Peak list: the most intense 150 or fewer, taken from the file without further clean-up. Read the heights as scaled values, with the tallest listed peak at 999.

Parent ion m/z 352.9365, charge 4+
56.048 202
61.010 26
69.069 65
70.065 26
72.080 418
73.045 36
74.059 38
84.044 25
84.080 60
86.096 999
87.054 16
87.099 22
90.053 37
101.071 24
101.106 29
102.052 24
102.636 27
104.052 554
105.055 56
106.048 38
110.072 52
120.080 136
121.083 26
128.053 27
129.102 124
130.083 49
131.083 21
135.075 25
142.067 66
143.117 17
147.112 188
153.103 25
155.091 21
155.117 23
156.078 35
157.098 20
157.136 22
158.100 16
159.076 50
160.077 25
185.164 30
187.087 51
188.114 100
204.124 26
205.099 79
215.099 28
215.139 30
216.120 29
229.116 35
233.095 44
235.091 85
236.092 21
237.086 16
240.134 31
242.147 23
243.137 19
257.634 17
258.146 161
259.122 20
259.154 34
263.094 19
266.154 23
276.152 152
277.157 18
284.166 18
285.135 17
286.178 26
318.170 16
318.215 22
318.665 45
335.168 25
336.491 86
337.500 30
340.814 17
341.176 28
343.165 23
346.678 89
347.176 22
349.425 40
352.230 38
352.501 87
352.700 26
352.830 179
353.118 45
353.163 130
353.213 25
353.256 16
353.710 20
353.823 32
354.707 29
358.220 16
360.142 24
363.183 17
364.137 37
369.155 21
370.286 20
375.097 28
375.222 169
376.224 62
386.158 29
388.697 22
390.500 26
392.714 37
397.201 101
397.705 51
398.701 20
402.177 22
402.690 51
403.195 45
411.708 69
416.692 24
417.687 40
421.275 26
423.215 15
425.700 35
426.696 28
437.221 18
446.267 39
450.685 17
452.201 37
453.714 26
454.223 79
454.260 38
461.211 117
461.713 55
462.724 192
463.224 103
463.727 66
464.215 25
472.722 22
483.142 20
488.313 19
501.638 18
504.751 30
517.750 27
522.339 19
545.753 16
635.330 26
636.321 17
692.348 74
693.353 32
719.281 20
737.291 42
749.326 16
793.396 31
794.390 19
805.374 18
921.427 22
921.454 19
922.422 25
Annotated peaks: 147.11 y1, 74.06 y1^2, 276.15 y2, 375.22 y3, 188.11 y3^2, 488.31 y4, 737.29 b6, 369.16 b6^2, 425.70 b7^2, 921.43 b8, 461.21 b8^2, 517.75 b9^2, 129.10 y1-18, 130.08 y1-17, 258.15 y2-18, 259.12 y2-17, 386.16 b3-18, 719.28 b6-18, 360.14 b6-18^2, 416.69 b7-18^2, 452.20 b8-18^2, 229.12 internal VE, 242.15 internal GIA, 72.08 immonium V, 84.04 immonium E-18, 84.08 immonium K-17, 86.10 immonium L/I, 101.11 immonium K, 110.07 immonium H, 120.08 immonium F, 87.10 immonium L/I isotope, 121.08 immonium F isotope, 277.16 y2 isotope, 376.22 y3 isotope, 461.71 b8^2 isotope, 922.42 b8 isotope
Match: EHHFEGIALVEK
Confidence: near certain
Competing matches: nothing close
Chemical formula: C64H97N17O19
Theoretical neutral mass: 1407.7147 Da
Mass error: +1.6 ppm
Order not shown by the fragments: E1-G6

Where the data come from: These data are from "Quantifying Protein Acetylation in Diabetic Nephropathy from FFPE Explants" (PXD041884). Organism of origin: Homo sapiens. Digestion enzyme: trypsin. For these measurements the instrument was 6550 iFunnel Q-TOF LC/MS and fragmentation was done by CID.